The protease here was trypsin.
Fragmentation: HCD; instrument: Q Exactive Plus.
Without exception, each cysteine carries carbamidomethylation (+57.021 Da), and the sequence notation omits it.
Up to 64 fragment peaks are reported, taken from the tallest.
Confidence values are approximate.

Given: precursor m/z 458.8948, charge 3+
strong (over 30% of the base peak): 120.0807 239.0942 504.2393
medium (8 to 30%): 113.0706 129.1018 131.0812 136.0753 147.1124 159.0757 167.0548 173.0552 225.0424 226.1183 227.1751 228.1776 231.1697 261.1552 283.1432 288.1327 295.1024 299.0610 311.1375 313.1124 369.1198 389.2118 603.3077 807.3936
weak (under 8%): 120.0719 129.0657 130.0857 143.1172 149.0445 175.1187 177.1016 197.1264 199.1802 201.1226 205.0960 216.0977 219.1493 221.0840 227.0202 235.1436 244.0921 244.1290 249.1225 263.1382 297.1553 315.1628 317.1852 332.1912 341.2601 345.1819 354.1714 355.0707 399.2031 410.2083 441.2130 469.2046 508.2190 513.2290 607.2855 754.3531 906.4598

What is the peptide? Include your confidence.
  GTFYVGFVDGANK	99%

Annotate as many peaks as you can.
120.0807 = Imm-F, 129.0657 = int(GA), 129.1018 = y1-H2O, 130.0857 = y1-NH3, 131.0812 = y2++, 136.0753 = Imm-Y, 147.1124 = y1, 159.0757 = b2, 173.0552 = int(DG), 177.1016 = int(GF-CO), 205.0960 = int(GF), 235.1436 = int(YV-CO), 244.0921 = int(DGA), 244.1290 = y2-NH3, 249.1225 = int(TF), 261.1552 = y2, 263.1382 = int(YV), 283.1432 = int(FY-CO), 288.1327 = b3-H2O, 311.1375 = int(FY), 315.1628 = y3-NH3, 332.1912 = y3, 389.2118 = y4, 410.2083 = int(FYV), 441.2130 = a4, 469.2046 = b4, 504.2393 = y5, 603.3077 = y6, 607.2855 = b6-H2O, 754.3531 = b7-H2O, 807.3936 = y8, 906.4598 = y9

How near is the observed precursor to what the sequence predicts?
Taking 458.8945 as the calculated m/z, the error equals +0.7 ppm.

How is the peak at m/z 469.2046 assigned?
At m/z 469.2046 the ion is b4, which denotes the first 4 residues (GTFY), charge 1+.

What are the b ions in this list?
b2 and b4.